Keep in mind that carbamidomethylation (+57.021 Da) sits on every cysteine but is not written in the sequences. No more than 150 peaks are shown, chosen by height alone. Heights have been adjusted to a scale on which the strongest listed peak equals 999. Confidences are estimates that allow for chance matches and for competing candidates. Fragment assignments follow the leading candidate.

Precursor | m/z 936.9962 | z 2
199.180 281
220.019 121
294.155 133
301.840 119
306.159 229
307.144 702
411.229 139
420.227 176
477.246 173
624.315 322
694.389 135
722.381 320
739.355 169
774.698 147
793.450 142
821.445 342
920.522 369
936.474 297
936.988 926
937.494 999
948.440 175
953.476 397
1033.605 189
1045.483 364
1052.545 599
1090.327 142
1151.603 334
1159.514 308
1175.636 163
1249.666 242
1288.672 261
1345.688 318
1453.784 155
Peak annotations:
307.144 → y2 +CK
420.227 → y3 +L
477.246 → y4 +G
624.315 → y5 +F
739.355 → y6 +D
953.476 → y8 +LT
1052.545 → y9 +V
1151.603 → y10 +V
1288.672 → y11 +H
1345.688 → y12 +G
722.381 → b7
821.445 → b8 +V
411.229 → b8++
920.522 → b9 +V
1033.605 → b10 +L
1249.666 → b12 +TD
1453.784 → b14 +FG
199.180 → a2
694.389 → a7
294.155 → internal-VGH
Likeliest peptide: LLDSVGHVVLTDFGLCK
Estimated confidence: 99%
Modifications: only the fixed ones; Calculated mass: 1871.9815 Da; Bonds covered: 11 of 16; Source protein: Serine/threonine-protein kinase Sgk3 (SGK3, Q96BR1); Protein's organism: Homo sapiens; Neutral mass: 1871.978 Da; Termini: one end was not made by the enzyme

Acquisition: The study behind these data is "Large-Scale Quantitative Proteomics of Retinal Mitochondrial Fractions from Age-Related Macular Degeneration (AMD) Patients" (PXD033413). The sample was obtained from Homo sapiens. Experimental condition: material: retinal pigment epithelium, organelle-enriched fraction; clinical group: early AMD (Minnesota Grading System stage 2). Digestion of the proteins employed trypsin. The mass spectrometer used for acquisition was Orbitrap Fusion Lumos.